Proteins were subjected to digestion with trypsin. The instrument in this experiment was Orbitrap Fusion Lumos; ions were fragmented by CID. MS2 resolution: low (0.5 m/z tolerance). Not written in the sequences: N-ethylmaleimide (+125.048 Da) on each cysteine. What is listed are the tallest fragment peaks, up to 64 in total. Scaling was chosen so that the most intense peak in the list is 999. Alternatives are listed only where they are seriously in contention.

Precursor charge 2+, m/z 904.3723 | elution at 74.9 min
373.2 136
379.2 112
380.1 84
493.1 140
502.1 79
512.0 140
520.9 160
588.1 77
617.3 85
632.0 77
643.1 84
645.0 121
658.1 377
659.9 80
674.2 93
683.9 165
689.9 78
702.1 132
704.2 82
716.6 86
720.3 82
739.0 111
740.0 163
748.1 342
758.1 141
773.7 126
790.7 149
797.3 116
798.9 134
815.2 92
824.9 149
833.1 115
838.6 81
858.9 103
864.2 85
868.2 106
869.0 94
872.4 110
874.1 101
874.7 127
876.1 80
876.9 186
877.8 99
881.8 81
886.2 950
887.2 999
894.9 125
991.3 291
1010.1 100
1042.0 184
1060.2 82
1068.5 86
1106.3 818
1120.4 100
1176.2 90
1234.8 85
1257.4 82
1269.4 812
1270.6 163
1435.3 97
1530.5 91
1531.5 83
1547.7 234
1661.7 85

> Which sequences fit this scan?
1. EMDYYDNEDMEILK	0.99

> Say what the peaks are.
y3+ = 373.2, y4+ = 502.1, b9++ = 588.1, b5+ = 702.1, y6+ = 748.1, y8+ = 991.3, b8+ = 1060.2, y9+ = 1106.3, y10+ = 1269.4, y10+ isotope = 1270.6, b11+ = 1435.3, y12-NH3+ or b12-H2O+ = 1530.5

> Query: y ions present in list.
y3, y4, y6, y8, y9 and y10.

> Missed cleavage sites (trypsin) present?
It has none.